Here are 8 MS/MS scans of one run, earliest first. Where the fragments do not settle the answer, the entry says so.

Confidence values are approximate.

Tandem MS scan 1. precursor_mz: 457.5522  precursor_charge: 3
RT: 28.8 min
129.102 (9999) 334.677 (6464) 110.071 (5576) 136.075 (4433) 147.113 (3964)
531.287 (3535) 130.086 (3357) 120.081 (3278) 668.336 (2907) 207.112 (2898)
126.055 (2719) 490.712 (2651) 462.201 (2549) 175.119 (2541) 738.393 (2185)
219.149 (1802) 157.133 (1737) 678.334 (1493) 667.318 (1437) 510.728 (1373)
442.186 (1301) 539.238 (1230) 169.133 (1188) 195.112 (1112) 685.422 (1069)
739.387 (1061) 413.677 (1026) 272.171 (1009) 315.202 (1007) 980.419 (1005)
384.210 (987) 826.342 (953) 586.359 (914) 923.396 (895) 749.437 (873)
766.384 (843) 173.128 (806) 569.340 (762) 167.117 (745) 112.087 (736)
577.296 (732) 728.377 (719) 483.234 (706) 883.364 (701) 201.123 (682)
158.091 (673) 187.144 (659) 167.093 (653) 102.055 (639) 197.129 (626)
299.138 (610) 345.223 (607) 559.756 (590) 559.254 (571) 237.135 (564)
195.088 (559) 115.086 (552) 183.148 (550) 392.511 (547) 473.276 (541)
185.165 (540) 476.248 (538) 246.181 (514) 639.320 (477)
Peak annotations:
  175.119 y1 +R
  272.171 y2 +P
  883.364 y6
  442.186 y6²⁺
  980.419 y7 +P
  490.712 y7²⁺
  539.238 y8²⁺ +P
  197.129 b2 +VP
  158.091 y1-NH3
  169.133 a2
  110.071 immonium H
  112.087 immonium R-NH3
Candidates:
1. VPPPPPC(+57.02)C(+57.02)H(+57.02)PR, probability 0.65
2. (+57.02)-VPPPPPC(+57.02)C(+57.02)HPR, probability 0.05
3. another sequence or form, probability 0.30

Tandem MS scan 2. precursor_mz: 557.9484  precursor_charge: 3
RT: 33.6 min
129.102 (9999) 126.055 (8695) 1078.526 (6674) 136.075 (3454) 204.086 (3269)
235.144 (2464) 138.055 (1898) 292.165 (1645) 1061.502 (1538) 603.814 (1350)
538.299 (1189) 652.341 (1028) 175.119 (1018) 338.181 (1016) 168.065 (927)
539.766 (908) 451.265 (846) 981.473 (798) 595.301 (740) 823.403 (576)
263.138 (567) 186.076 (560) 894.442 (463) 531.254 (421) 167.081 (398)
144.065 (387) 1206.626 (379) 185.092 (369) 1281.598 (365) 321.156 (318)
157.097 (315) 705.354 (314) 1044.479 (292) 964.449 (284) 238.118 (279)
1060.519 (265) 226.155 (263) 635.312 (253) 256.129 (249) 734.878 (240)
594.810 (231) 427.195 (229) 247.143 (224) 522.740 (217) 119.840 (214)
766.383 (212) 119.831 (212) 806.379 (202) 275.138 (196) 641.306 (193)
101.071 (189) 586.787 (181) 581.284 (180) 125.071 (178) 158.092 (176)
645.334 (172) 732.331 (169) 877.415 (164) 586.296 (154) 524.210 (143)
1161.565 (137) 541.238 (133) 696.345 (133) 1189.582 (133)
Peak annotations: no ion series assigned
Candidates: no confident match

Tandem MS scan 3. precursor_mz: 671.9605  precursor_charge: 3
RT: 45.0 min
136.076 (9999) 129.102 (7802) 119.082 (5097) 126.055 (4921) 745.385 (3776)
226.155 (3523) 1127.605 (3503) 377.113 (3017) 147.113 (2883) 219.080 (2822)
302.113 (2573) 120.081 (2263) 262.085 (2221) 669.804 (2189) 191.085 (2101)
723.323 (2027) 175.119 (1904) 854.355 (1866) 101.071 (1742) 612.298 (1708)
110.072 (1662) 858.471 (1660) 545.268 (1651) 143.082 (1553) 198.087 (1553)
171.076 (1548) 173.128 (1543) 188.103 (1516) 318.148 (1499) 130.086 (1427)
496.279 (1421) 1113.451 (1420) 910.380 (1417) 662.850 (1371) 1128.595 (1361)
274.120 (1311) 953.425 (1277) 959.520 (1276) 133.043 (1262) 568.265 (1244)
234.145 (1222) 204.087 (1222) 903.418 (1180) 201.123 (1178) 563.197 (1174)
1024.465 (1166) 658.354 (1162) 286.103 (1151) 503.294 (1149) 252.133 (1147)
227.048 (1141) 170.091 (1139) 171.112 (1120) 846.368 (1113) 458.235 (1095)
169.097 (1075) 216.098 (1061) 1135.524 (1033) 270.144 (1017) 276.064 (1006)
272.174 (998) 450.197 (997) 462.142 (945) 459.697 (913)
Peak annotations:
  147.113 y1 +K
  1113.451 y8
  669.804 y10²⁺ +PK
  262.085 b2 +TC(+57.02)
  377.113 b3 +D
  563.197 b4 +W
  129.102 y1-H2O
  130.086 y1-NH3
  133.043 immonium C(cam)
Candidates:
1. TC(+57.02)DWLPKPN(+203.08)M(+15.99)SASC(+57.02)K, probability 0.25
2. another sequence or form, probability 0.75

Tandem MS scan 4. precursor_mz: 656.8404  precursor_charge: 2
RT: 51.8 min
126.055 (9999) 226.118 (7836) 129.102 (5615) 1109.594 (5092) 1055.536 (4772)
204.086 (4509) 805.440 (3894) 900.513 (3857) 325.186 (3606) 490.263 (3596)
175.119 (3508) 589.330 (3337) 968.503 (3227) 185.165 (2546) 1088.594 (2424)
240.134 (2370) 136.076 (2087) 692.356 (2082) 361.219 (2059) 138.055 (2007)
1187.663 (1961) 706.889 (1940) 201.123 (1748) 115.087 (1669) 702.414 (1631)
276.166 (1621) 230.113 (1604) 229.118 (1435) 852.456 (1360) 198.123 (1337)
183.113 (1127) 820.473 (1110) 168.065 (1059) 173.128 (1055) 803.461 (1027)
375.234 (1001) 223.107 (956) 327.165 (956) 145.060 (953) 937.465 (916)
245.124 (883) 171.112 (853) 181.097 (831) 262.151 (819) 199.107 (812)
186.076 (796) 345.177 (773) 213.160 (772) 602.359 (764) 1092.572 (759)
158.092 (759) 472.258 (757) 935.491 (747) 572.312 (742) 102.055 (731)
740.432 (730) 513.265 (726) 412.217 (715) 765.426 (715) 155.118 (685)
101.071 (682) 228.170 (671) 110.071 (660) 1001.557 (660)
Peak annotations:
  175.119 y1 +R
  276.166 y2 +T
  375.234 y3 +V
  692.356 y4 +N(+203.08)
  805.440 y5 +L
  968.503 y6 +Y
  1055.536 y7 +S
  145.060 b2 +GS
  345.177 b4 +LS
  158.092 y1-NH3
  240.134 b3-H2O
  327.165 b4-H2O
  136.076 immonium Y
Candidates:
1. GSLSYLN(+203.08)VTR, probability 0.90
PTMs: an N-acetylhexosamine on N7
Elemental formula: C56H93N15O21
Precursor mass error: -0.6 ppm

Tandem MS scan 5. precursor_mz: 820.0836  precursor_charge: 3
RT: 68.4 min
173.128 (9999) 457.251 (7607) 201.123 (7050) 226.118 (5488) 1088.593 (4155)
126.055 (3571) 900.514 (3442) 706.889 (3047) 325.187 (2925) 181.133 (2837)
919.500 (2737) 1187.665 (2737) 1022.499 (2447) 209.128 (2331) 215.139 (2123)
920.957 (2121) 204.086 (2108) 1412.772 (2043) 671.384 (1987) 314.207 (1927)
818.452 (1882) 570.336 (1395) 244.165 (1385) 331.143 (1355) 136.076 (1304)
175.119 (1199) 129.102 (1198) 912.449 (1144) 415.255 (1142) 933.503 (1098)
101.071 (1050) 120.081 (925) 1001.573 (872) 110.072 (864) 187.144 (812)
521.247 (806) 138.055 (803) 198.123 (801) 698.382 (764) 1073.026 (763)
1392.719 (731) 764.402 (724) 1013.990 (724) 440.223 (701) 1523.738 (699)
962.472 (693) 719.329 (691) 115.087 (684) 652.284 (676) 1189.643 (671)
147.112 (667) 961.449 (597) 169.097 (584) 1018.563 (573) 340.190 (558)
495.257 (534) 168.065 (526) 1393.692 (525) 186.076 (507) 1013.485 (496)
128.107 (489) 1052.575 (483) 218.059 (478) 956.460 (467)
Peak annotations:
  175.119 y1 +R
  457.251 y4 +PAN
  570.336 y5 +I
  671.384 y6 +T
  818.452 y7 +F
  919.500 y8 +T
  1018.563 y9 +V
  1392.719 y11 +GN(+203.08)
  1022.499 y17²⁺
  1073.026 y18²⁺ +T
  201.123 b2 +TV
  314.207 b3 +L
  415.255 b4 +T
  440.223 y4-NH3
  1013.485 y17-H2O²⁺
  1013.990 y17-NH3²⁺
  173.128 a2
  169.097 int. PA
  187.144 int. LT-CO
  215.139 int. LT
  521.247 int. PATNH
  652.284 int. PATNHM
  110.072 immonium H
  120.081 immonium F
Candidates:
1. TVLTPATNHMGN(+203.08)VTFTIPANR, probability 0.75
2. TVLTPATN(+203.08)HMGNVTFTIPANR, probability 0.10
3. another sequence or form, probability 0.15

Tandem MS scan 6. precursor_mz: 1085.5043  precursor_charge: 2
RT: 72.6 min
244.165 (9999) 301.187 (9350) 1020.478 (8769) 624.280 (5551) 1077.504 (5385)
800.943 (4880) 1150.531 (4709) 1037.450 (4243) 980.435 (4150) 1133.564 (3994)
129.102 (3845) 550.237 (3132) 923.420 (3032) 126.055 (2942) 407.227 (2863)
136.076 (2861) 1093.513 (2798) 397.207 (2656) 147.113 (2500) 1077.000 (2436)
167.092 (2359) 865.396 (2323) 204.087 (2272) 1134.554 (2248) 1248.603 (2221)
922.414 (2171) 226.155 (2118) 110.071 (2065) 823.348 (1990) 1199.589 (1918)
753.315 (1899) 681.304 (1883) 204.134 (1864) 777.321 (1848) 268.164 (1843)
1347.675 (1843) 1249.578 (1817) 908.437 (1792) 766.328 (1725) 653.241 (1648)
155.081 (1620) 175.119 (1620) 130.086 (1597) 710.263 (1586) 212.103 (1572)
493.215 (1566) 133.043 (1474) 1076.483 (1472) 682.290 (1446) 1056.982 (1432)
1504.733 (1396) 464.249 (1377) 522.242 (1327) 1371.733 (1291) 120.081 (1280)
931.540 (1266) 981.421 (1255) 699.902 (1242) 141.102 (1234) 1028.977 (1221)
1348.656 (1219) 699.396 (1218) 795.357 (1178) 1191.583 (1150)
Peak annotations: no ion series assigned
Candidates: no confident match

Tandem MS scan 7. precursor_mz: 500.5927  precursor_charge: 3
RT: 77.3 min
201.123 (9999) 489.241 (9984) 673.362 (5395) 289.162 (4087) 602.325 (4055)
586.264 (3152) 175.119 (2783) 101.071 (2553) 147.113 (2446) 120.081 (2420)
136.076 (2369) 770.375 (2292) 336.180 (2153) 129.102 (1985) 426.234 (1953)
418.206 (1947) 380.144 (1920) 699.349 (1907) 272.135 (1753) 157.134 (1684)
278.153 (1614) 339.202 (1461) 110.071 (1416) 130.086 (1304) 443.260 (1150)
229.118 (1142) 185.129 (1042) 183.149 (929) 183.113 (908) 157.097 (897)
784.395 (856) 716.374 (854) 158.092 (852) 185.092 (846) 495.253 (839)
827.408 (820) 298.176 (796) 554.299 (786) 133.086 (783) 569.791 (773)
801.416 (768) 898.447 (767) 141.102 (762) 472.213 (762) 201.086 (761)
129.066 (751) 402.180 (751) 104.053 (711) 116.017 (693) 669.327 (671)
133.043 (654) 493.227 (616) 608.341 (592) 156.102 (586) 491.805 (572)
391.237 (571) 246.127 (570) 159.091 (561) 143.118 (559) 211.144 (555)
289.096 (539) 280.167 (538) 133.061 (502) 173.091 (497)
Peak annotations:
  175.119 y1 +R
  289.162 y2 +N
  418.206 y3 +E
  489.241 y4 +A
  602.325 y5 +I
  673.362 y6 +A
  801.416 y7 +Q
  185.092 b2 +SP
  298.176 b3 +I
  426.234 b4 +Q
  586.264 b5 +C(+57.02)
  699.349 b6 +I
  827.408 b7 +Q
  898.447 b8 +A
  158.092 y1-NH3
  272.135 y2-NH3
  472.213 y4-NH3
  784.395 y7-NH3
  280.167 b3-H2O
  157.097 a2
  157.134 int. AI-CO
  173.091 int. AE-CO
  183.149 int. PI-CO
  185.129 int. AI
  201.086 int. AE
  211.144 int. PI
  289.096 int. QC(+57.02)
  339.202 int. PIQ
  402.180 int. IQC(+57.02)
  101.071 immonium Q
  133.043 immonium C(cam)
Candidates:
1. SPIQC(+57.02)IQAIAENR, probability 0.99
PTMs: carbamidomethylation on C5
Elemental formula: C62H106N20O21S
Precursor mass error: +0.0 ppm

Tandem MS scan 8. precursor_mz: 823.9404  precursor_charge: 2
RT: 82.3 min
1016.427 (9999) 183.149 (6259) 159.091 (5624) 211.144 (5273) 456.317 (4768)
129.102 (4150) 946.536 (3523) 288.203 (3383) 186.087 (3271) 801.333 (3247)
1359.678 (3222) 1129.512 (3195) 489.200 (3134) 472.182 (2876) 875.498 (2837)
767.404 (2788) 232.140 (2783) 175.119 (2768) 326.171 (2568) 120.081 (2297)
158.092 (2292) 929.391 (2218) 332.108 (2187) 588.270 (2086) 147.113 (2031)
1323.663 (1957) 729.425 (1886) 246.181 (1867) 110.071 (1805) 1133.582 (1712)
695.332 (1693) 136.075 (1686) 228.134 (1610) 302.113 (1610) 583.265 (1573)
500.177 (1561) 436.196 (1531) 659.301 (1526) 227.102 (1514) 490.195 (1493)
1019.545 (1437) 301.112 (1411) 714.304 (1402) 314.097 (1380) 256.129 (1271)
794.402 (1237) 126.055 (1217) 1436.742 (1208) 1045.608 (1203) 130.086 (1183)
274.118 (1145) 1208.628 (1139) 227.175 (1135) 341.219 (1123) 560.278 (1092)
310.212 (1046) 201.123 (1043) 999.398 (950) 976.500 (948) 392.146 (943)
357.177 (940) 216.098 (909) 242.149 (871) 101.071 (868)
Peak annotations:
  147.113 y1 +K
  246.181 y2 +V
  456.317 y4 +PL
  875.498 y8
  946.536 y9 +A
  1045.608 y10 +V
  1208.628 y11 +M(+31.99)
  1323.663 y12 +D
  1436.742 y13 +L
  767.404 y14²⁺ +P
  211.144 b2 +IP
  129.102 y1-H2O
  130.086 y1-NH3
  183.149 a2
  228.134 int. VAG
  310.212 int. PLV
  326.171 int. PLD
  392.146 int. LDM(+31.99)
  489.200 int. PLDM(+31.99)
  588.270 int. PLDM(+31.99)V
  120.081 immonium F
Candidates:
1. IPLDM(+31.99)VAGFNTPLVK, probability 0.90
PTMs: dioxidation on M5
Elemental formula: C75H123N17O22S
Precursor mass error: -5.3 ppm

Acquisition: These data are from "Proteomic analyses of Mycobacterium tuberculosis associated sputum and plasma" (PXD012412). Species listed for the study: Mycobacterium tuberculosis and Homo sapiens. Sample conditions: extract: FASP tryptic digest. For digestion, trypsin was used. Recorded with HCD fragmentation (instrument: Q Exactive).